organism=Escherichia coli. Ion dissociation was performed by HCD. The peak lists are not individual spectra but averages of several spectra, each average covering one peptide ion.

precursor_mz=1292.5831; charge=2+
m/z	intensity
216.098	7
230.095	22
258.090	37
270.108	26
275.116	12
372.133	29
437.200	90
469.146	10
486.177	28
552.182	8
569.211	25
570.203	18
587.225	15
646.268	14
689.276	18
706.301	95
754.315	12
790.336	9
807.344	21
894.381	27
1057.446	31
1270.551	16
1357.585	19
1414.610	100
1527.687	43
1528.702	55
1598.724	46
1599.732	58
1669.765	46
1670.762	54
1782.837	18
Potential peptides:
1. GASPC[+57.0215]NNTLAAIGSGGVYSTPGDMMR (99%)
Monoisotopic mass: 2583.1516 Da | Bonds covered: 12 of 25 | Protein: D-alanyl-D-alanine-carboxypeptidase/endopeptidase AmpH (ampH, P0AD70) | Location: 238-263 | Protein's organism: Escherichia coli | Order not fixed by the main ion series: G1-S3, P4-N6, N7-T8, A11-I12, G15-Y18, P21-D23, M24-R26
Peak annotations: y14 (1414.610) | y6 (706.301) | y3 (437.200) | y16 iso1 (1599.732) | y17 iso1 (1670.762) | y16 (1598.724) | y17 (1669.765) | int(PC[+57.0215]) (258.090) | int(PC[+57.0215]N) (372.133) | int(PC[+57.0215]NN) (486.177) | y8 (894.381) | int(PGD) (270.108) | b6-H2O (569.211) | int(PC[+57.0215]-CO) (230.095) | y7 (807.344) | y13 (1357.585) | y18 (1782.837) | b6-NH3 (570.203) | y6-NH3 (689.276) | y12 (1270.551) | b6 (587.225) | b3 (216.098)